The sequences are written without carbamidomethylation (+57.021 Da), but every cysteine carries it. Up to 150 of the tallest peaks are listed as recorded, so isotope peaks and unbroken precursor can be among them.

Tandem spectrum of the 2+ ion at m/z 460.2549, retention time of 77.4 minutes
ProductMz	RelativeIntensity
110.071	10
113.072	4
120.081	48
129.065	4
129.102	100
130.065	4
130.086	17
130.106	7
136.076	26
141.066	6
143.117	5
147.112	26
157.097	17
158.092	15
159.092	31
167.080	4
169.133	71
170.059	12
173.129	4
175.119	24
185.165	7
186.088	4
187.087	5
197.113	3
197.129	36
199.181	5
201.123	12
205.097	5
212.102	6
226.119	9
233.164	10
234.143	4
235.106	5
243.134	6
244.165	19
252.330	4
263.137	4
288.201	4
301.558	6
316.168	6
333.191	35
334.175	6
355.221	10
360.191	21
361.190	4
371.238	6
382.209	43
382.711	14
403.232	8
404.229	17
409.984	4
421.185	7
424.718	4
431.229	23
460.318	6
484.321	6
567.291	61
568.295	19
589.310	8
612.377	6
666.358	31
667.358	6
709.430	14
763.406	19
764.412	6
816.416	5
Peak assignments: a2 at 129.102, y1-NH3 at 130.086, a2 iso1 at 130.106, Imm-Y at 136.076, y1 at 147.112, b2 at 157.097, Imm-W at 159.092, internal VP-CO at 169.133, internal VP at 197.129, internal YA at 235.106, internal VY at 263.137, y2-NH3 at 316.168, y2 at 333.191, internal VYA at 334.175, internal PVY at 360.191, y6²⁺ at 382.209, y6²⁺ iso1 at 382.711, y3 at 404.229, internal YAW at 421.185, internal PVYA at 431.229, y4 at 567.291, y4 iso1 at 568.295, y5 at 666.358, y5 iso1 at 667.358, y6 at 763.406, y6 iso1 at 764.412
Peptide: GVPVYAWK 99%
Mods: none
Matched intensity: 67%
Cleavages seen: 6 of 7
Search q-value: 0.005
Precursor neutral mass: 918.495 Da
Order taken from the database: G1-V2

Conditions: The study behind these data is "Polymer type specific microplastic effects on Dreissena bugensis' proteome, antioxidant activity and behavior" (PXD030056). Species of origin: Dreissena rostriformis bugensis. Recorded for this sample: material: digestive gland. Digestion protease: trypsin. Data acquired on Q Exactive HF-X.